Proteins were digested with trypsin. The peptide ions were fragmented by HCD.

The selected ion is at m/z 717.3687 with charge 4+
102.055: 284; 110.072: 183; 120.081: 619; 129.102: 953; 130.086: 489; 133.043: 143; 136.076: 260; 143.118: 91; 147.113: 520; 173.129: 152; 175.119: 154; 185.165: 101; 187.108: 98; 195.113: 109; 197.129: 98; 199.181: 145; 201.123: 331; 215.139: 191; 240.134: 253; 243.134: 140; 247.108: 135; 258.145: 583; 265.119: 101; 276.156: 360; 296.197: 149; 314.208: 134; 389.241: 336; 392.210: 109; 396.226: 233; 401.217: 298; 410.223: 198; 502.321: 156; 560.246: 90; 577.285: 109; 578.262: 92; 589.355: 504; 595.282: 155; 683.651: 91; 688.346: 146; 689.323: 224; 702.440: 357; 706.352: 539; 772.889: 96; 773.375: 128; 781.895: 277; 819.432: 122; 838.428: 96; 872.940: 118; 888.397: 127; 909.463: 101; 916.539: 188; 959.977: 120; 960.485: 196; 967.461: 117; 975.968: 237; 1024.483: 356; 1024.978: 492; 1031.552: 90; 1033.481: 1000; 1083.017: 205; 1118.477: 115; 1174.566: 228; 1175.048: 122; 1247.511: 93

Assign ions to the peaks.
147.113 is y1 +K | 276.156 is y2 +E | 389.241 is y3 +L | 502.321 is y4 +L | 589.355 is y5 +S | 702.440 is y6 +L | 916.539 is y8 +DV | 1031.552 is y9 +N[Deamidated] | 909.463 is y15++ | 959.977 is y16++ +T | 578.262 is b4 | 706.352 is b5 +K | 819.432 is b6 +I | 410.223 is b6++ | 781.895 is b12++ | 838.428 is b13++ +I | 975.968 is b15++ +C[Carbamidomethyl]N[Deamidated] | 1033.481 is b16++ +D | 689.323 is b16+++ | 1083.017 is b17++ +V | 129.102 is y1-H2O | 130.086 is y1-NH3 | 258.145 is y2-H2O | 1174.566 is y10-NH3 | 560.246 is b4-H2O | 688.346 is b5-H2O | 401.217 is b6-H2O++ | 772.889 is b12-H2O++ | 773.375 is b12-NH3++ | 967.461 is b15-NH3++ | 1024.483 is b16-H2O++ | 1024.978 is b16-NH3++ | 102.055 is a1 | 265.119 is a2 | 173.129 is internal LS-CO | 201.123 is internal LS | 215.139 is internal IE-CO | 243.134 is internal IE | 296.197 is internal LSL-H2O | 314.208 is internal LSL | 133.043 is immonium C(cam) | 136.076 is immonium Y | 960.485 is y16++ iso1

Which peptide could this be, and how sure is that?
EYREKIETELRDIC[Carbamidomethyl]N[Deamidated]DVLSLLEK
Estimated confidence: 0.99
Not ruled out: -

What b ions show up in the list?
b4, b5, b6, b12, b13, b15, b16 and b17.

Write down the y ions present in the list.
y1, y2, y3, y4, y5, y6, y8, y9, y15 and y16.

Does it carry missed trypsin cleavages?
3 altogether: after R3, K5 and R11.